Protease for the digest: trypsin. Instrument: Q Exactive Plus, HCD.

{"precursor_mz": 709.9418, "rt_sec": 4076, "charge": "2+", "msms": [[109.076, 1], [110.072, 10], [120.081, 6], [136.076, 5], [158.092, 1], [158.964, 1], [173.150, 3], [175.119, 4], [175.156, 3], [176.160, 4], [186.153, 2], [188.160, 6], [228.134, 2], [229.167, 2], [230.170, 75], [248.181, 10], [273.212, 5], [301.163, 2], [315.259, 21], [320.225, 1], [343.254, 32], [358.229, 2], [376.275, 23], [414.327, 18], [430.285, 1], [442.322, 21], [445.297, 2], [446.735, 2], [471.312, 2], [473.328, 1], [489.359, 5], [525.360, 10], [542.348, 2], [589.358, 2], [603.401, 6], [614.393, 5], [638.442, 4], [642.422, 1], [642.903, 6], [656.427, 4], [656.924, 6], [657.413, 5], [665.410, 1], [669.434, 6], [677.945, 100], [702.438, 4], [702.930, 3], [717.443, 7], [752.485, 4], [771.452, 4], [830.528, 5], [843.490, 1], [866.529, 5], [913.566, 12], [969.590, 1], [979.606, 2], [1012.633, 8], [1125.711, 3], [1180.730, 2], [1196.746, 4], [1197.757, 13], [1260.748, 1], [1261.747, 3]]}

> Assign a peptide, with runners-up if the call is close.
[TMT6plex]-LVM[Oxidation]LNNLK[TMT6plex]
Match confidence: secure

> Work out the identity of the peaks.
ion	m/z
cleaved tag	230.170
a1	315.259
b1	343.254
y1	376.275
a2	414.327
b2	442.322
y2	489.359
b3-CH4SO	525.360
b3	589.358
y3	603.401
b4-CH4SO	638.442
precursor-CH4SO^2+	677.945
b4	702.438
y4	717.443
b5-CH4SO	752.485
y5	830.528
b6-CH4SO	866.529
y6-CH4SO	913.566
b7-CH4SO	979.606
y7-CH4SO	1012.633

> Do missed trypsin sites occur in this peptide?
Zero.

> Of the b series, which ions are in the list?
b1, b2, b3 and b4.